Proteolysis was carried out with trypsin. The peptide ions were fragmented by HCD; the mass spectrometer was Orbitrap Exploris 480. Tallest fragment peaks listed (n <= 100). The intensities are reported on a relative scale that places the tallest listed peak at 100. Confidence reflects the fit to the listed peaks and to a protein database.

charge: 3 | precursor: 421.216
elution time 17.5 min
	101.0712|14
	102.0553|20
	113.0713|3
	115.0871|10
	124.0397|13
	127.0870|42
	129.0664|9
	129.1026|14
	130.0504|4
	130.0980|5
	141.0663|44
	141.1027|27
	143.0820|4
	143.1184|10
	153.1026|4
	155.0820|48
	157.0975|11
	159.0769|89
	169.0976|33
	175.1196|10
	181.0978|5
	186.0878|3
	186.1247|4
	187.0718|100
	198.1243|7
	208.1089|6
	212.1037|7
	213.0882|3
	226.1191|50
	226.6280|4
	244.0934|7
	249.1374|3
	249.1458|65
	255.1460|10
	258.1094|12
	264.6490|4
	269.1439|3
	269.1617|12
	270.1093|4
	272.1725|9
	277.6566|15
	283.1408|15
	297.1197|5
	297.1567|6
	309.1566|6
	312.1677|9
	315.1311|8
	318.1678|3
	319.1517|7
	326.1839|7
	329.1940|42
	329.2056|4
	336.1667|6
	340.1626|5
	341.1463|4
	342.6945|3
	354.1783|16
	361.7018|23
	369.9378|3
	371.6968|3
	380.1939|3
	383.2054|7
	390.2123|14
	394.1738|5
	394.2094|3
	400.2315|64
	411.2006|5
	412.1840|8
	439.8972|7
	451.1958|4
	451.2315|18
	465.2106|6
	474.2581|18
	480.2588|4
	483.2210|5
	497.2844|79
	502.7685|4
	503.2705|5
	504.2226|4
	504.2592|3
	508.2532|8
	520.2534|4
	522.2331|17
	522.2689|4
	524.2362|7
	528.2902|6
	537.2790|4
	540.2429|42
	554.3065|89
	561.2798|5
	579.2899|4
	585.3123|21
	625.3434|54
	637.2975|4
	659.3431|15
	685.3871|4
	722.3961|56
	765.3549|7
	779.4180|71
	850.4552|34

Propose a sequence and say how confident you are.
GEAGPAGPAGPAGPR - secure, 99%

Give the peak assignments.
101.0712 = internal AG-CO; 102.0553 = imm. E; 127.0870 = internal GP-CO; 129.0664 = internal AG; 141.1027 = internal PA-CO; 155.0820 = internal GP; 159.0769 = a2; 169.0976 = internal PA; 175.1196 = y1; 187.0718 = b2; 226.1191 = internal AGP; 249.1458 = y5++; 255.1460 = y2-NH3; 258.1094 = b3; 269.1439 = y6-NH3++; 272.1725 = y2; 277.6566 = y6++; 283.1408 = internal GPAG; 297.1197 = b4-H2O; 297.1567 = internal AGPA; 312.1677 = y3-NH3; 315.1311 = b4; 329.1940 = y3; 361.7018 = y8++; 383.2054 = y4-NH3; 390.2123 = y9++; 394.1738 = b5-H2O; 394.2094 = internal PAGPA; 400.2315 = y4; 412.1840 = b5; 451.2315 = internal PAGPAG; 465.2106 = b6-H2O; 474.2581 = y11++; 480.2588 = y5-NH3; 483.2210 = b6; 497.2844 = y5; 502.7685 = y12++; 522.2331 = b7-H2O; 537.2790 = y6-NH3; 540.2429 = b7; 554.3065 = y6; 625.3434 = y7; 637.2975 = b8; 722.3961 = y8; 765.3549 = b10; 779.4180 = y9; 850.4552 = y10